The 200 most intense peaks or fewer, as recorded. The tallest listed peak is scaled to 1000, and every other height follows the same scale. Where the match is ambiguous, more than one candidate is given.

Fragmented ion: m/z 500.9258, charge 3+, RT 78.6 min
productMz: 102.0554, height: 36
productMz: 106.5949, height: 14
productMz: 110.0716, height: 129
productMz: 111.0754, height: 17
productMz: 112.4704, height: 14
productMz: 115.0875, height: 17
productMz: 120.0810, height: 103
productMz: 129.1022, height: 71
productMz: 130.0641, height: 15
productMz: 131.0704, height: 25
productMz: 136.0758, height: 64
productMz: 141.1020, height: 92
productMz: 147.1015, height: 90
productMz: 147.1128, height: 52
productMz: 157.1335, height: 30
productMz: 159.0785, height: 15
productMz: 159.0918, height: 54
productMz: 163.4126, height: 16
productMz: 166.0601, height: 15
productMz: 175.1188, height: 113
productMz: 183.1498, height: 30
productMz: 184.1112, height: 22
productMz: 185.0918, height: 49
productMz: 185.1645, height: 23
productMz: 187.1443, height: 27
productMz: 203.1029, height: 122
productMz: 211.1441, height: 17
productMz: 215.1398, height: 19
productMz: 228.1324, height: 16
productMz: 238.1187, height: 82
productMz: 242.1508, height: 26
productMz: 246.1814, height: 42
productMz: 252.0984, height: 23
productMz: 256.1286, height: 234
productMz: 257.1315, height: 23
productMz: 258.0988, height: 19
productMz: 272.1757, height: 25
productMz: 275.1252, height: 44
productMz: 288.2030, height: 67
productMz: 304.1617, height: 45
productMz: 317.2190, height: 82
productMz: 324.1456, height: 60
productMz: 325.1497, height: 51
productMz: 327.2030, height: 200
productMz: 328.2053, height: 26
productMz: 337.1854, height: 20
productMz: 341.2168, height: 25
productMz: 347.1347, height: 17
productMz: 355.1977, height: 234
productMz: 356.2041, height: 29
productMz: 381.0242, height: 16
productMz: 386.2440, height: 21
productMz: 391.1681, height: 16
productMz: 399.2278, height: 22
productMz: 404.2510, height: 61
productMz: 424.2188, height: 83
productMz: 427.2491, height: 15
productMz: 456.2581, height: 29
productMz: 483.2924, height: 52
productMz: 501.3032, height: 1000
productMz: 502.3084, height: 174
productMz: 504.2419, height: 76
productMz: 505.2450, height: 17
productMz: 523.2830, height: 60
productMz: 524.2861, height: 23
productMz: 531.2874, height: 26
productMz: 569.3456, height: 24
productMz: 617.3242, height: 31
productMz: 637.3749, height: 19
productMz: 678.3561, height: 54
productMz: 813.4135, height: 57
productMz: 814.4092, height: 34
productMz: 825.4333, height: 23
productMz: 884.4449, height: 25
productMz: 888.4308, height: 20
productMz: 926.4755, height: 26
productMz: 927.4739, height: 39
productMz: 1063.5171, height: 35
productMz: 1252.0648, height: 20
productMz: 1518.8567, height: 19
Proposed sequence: RLEGLEDALAEER
Conf.: 0.90
PTMs: none; Formula: C62H105N19O24; Calculated monoisotopic mass: 1499.7580 Da; Matched intensity: 10%; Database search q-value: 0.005; Source protein: Uncharacterized protein (CHLRE_11g468850v5, A0A2K3D882); Location: 115-127
Ions assigned:
175.1188 y1 +R
304.1617 y2 +E
504.2419 y4 +AE
617.3242 y5 +L
399.2278 b3 +RLE
456.2581 b4 +G
569.3456 b5 +L
813.4135 b7 +ED
884.4449 b8 +A
102.0554 immonium E
505.2450 y4 isotope

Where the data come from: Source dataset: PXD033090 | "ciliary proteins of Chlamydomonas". Sample species: Chlamydomonas reinhardtii. Recorded for this sample: strain: 21gr (CC-1690, mt+); genotype: wild type; material: cilia. The enzyme used for digestion was trypsin. For these measurements the instrument was Q Exactive HF and fragmentation was done by HCD.